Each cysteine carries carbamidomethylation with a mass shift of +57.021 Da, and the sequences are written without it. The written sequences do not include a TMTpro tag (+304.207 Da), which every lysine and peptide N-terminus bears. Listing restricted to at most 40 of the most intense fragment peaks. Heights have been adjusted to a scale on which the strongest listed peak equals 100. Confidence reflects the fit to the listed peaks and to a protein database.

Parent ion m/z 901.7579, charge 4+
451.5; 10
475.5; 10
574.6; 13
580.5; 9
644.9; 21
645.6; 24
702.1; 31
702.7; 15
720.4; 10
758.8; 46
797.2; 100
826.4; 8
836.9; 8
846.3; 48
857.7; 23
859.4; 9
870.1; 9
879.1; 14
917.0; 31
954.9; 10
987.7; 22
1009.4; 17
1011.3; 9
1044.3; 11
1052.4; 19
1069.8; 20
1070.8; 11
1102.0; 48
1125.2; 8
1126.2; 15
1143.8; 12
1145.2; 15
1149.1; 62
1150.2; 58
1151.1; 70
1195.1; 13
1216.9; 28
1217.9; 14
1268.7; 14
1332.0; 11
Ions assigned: 451.5 [y1], 580.5 [y2], 857.7 [y4], 1069.8 [y6], 1216.9 [y7], 1332.0 [y8], 836.9 [y11++], 1102.0 [y13++], 987.7 [y17+++], 1011.3 [y18+++], 475.5 [b2], 574.6 [b3], 645.6 [b4], 702.1 [b8++], 720.4 [b12+++], 758.8 [b13+++], 1195.1 [b14++], 797.2 [b14+++], 1268.7 [b15++], 846.3 [b15+++], 917.0 [b17+++], 1052.4 [b20+++], 954.9 [b18+++ or y16+++], 1044.3 [y12-H2O++ or y19+++], 1070.8 [y6 iso1], 1217.9 [y7 iso1]
Proposed peptides:
#1 AVVAPVEKPKPEDDFPDNYEK [99%]
Modifications: only the fixed ones | Formula: C140[13C]28H263N29[15N]8O48 | Calculated monoisotopic mass: 3602.9978 Da | Matched intensity: 64% | Bond coverage: 12 of 20 | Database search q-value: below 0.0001 | From protein: Serine/threonine-protein phosphatase 4 regulatory subunit 3B (PPP4R3B, Q5MIZ7) | Position in protein: 727-747 | Protein's organism: Homo sapiens

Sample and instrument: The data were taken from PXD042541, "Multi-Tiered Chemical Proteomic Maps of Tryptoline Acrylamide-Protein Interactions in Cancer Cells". The origin of the sample is Homo sapiens. The protease here was trypsin. Fragmentation = CID. Fragment masses are of low resolution, good to about 0.5 m/z.